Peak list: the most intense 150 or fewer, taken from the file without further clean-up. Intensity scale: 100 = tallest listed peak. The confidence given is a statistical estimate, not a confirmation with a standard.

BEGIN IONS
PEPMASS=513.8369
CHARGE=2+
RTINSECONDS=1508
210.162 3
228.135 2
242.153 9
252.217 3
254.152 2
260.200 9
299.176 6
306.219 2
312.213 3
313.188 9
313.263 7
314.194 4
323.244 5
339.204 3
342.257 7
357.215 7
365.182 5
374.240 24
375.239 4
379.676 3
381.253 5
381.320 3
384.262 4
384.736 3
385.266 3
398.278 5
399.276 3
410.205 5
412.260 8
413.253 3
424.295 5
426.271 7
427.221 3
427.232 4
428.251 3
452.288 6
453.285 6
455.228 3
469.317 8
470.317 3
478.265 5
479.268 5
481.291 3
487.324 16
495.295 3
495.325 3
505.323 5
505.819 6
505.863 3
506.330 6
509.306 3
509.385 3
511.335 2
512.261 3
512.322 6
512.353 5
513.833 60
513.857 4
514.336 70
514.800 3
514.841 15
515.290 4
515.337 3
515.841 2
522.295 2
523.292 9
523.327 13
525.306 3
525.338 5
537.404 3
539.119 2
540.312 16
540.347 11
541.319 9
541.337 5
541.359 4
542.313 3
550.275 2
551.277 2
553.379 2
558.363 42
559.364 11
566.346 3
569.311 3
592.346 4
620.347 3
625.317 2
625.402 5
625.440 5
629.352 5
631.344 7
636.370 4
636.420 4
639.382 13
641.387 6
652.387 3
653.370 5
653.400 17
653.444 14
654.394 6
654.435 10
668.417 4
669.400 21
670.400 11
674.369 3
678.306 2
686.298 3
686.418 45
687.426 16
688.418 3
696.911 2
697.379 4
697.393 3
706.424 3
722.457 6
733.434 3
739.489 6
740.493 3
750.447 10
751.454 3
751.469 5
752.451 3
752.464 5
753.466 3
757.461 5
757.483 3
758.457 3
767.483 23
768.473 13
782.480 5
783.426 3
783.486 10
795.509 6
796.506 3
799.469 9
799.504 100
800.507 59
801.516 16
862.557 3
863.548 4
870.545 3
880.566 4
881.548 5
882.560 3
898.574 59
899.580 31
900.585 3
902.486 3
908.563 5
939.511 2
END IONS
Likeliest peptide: KVLQALNIK
Probability correct: 0.99
Chemical formula: C47H87N13O12; Theoretical neutral mass: 1025.6597 Da; Error: -0.5 ppm; Matched intensity: 54%; Bonds covered: 8 of 8; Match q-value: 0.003; Order taken from the database: none
Peak annotations:
| m/z | ion |
|---|---|
| 210.162 | b2-H2O |
| 228.135 | int(LN) |
| 242.153 | int(LQ) |
| 260.200 | y2 |
| 313.188 | int(LQA) |
| 313.263 | a3 |
| 314.194 | int(LQA) M+1 |
| 323.244 | b3-H2O |
| 357.215 | y3-NH3 |
| 374.240 | y3 |
| 375.239 | y3 M+1 |
| 412.260 | int(VLQA) |
| 426.271 | int(LQAL) |
| 427.232 | int(QALN) |
| 452.288 | b4-NH3 |
| 469.317 | b4 |
| 470.317 | b4 M+1 |
| 487.324 | y4 |
| 505.323 | prec-NH3(2+) |
| 512.353 | a5 |
| 523.327 | b5-NH3 |
| 540.347 | b5 |
| 541.337 | y5-NH3 |
| 558.363 | y5 |
| 559.364 | y5 M+1 |
| 625.440 | a6 |
| 636.420 | b6-NH3 |
| 653.444 | b6 |
| 669.400 | y6-NH3 |
| 670.400 | y6-NH3 M+1 |
| 686.418 | y6 |
| 687.426 | y6 M+1 |
| 739.489 | a7 |
| 740.493 | a7 M+1 |
| 750.447 | b7-NH3 |
| 751.454 | b7-NH3 M+1 |
| 767.483 | b7 |
| 782.480 | y7-NH3 |
| 799.504 | y7 |
| 800.507 | y7 M+1 |
| 801.516 | y7 M+2 |
| 862.557 | b8-H2O |
| 863.548 | b8-NH3 |
| 880.566 | b8 |
| 881.548 | y8-NH3 |
| 898.574 | y8 |
| 899.580 | y8 M+1 |
| 900.585 | y8 M+2 |

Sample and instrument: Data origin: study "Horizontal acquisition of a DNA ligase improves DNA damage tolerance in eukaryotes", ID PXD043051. The sample originates from Adineta vaga. The peptides come from proteins digested with trypsin. The data come from timsTOF Pro.